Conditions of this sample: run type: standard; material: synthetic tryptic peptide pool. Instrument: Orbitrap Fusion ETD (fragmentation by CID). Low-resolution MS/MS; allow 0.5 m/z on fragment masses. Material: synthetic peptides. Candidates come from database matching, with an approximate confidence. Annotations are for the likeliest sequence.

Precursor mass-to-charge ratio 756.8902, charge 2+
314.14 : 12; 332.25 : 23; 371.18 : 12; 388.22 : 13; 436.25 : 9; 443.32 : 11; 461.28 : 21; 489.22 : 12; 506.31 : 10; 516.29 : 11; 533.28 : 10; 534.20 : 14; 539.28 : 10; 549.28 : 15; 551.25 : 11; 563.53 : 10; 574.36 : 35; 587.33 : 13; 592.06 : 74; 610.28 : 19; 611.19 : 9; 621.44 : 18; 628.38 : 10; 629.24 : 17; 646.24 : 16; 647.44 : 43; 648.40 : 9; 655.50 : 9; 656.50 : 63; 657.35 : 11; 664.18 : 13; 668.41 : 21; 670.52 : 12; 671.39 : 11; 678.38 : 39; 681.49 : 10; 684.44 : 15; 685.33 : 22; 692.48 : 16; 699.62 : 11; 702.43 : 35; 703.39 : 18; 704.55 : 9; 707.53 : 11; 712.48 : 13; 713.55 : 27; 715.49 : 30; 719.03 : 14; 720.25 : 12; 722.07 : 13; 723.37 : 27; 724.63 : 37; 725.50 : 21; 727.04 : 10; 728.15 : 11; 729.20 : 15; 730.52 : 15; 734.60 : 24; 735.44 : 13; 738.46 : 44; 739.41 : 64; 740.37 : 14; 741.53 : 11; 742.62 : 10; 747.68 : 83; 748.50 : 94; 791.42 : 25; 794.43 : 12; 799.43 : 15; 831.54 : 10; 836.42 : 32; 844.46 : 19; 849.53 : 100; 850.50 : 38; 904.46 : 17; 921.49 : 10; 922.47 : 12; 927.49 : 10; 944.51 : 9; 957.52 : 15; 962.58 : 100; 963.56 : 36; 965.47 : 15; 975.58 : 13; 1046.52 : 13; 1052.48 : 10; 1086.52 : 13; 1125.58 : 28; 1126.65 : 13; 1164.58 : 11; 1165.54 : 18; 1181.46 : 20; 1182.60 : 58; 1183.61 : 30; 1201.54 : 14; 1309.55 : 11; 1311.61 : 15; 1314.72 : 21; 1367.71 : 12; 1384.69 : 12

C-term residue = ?
K (lysine).

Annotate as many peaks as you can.
y3+	332.25
y4+	461.28
y5+	574.36
y6+	702.43
y7+	849.53
y8+	962.58
y9+	1125.58
y9++	563.53
y10+	1182.60
y10++	592.06
y11+	1311.61
y11++	656.50
b4+	388.22
b5+	551.25
b9+	1052.48
b10+	1181.46
y6-H2O+	684.44
b3-NH3+	314.14
b4-NH3+	371.18
b5-H2O+	533.28
b5-NH3+	534.20
b8-H2O+	921.49
b10-NH3+	1164.58
precursor-H2O++	747.68
y6+ isotope	703.39
y7+ isotope	850.50
y8+ isotope	963.56
y9+ isotope	1126.65
y10+ isotope	1183.61

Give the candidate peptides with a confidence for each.
1. NSEGYLFQLEKGK (secure, 99%)